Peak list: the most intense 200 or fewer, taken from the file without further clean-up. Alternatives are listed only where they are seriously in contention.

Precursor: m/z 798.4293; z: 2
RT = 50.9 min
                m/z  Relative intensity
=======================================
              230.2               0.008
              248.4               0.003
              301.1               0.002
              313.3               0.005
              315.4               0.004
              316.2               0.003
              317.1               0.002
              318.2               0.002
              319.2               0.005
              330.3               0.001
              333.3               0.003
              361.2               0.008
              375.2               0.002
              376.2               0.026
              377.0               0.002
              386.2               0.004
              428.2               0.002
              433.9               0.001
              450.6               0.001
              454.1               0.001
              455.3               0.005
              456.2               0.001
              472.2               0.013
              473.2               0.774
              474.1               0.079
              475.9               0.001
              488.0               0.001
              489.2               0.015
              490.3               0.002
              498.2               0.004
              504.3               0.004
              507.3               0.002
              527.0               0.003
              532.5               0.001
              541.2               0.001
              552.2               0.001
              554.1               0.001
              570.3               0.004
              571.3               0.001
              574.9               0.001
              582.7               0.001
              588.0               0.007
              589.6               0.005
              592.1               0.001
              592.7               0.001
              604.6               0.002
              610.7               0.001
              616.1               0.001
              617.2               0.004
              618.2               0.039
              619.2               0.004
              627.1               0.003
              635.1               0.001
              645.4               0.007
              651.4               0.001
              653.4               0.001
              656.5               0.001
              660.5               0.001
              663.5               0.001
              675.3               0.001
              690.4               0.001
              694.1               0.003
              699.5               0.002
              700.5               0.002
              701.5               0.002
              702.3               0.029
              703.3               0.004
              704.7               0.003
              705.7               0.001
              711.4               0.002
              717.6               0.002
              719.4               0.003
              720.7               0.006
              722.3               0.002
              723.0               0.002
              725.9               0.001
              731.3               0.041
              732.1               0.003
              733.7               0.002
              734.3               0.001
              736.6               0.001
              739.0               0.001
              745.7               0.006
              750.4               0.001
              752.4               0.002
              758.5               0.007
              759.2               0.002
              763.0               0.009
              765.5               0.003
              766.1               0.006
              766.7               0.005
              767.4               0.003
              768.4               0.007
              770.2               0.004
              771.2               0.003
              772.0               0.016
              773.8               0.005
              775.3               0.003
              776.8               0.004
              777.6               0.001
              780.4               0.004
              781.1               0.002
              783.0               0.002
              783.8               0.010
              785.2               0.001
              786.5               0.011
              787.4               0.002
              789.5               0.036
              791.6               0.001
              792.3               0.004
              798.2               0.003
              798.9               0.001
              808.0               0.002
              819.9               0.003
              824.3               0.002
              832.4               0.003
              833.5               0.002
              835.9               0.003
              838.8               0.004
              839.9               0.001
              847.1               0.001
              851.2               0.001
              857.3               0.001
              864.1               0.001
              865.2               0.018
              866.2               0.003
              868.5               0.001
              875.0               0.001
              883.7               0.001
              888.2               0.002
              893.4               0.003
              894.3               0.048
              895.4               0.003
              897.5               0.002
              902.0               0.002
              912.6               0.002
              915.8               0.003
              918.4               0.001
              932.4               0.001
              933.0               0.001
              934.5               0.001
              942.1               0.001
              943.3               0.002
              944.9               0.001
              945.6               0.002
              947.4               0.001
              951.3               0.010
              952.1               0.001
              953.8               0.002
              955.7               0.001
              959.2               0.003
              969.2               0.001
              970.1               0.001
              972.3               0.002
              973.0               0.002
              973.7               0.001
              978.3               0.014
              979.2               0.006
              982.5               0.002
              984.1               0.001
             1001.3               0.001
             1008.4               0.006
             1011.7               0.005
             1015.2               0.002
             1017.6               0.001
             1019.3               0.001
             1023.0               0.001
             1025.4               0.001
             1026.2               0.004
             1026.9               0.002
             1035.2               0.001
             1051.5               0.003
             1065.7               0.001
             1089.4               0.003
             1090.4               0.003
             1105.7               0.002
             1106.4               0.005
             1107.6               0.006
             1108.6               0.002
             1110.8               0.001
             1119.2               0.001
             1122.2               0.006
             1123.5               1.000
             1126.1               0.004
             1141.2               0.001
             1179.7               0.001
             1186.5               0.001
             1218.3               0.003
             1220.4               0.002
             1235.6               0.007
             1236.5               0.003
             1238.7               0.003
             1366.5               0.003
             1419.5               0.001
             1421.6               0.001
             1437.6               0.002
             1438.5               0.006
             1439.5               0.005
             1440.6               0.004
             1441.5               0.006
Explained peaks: 376.2 y1, 473.2 y2, 702.3 y5, 618.2 b3, 731.3 b4, 894.3 b5, 1123.5 b8, 789.5 p-H2O++, 474.1 y2 isotope, 619.2 b3 isotope, 703.3 y5 isotope, 732.1 b4 isotope, 895.4 b5 isotope
Peptide: [TMT6plex]-MQELYGGDPK[TMT6plex]
Match confidence: 99%
Monoisotopic mass: 1594.8431 Da | Precursor error: +0.6 ppm | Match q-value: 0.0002 | Protein: 17S U2 SnRNP complex component HTATSF1 (Htatsf1, Q8BGC0) | Observed mass: 1594.844 Da | Residues the ladder does not order: M1-E3, G6-D8

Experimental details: The sample derives from Mus musculus. Enzyme used for proteolysis: trypsin. MS/MS fragmentation: CID. Fragments were measured at unit resolution, so match them within 0.5 m/z.